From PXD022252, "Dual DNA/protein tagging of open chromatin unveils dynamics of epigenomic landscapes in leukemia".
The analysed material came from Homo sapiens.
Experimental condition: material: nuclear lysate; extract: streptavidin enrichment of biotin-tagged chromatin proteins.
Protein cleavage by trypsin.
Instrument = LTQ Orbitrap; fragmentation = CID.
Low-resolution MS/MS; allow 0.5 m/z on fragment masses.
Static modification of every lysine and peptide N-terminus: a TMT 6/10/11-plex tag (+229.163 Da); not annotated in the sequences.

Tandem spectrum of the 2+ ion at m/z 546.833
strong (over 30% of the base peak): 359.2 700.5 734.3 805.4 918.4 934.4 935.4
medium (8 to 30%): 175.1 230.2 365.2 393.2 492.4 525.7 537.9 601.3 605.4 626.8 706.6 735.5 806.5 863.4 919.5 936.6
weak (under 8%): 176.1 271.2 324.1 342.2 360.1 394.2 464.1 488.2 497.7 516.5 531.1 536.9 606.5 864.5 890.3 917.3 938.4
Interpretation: YVLEALR
Estimated confidence: 0.99
Modified residues: only the fixed ones | Calculated mass: 1091.6542 Da | Bonds covered: 6 of 6 | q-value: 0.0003 | From protein: CCR4-NOT transcription complex subunit 1 (CNOT1, A5YKK6) | Position in protein: 937-943 | Organism: Homo sapiens
Annotated peaks: y1 (175.1), y2-NH3 (271.2), y3-NH3 (342.2), y3 (359.2), y3+i (360.1), a1 (365.2), b1 (393.2), b1+i (394.2), a2 (464.1), y4 (488.2), b2 (492.4), prec-H2O^2 (537.9), y5 (601.3), b3 (605.4), b3+i (606.5), y6 (700.5), b4 (734.3), b4+i (735.5), b5 (805.4), b5+i (806.5), b6 (918.4), b6+i (919.5)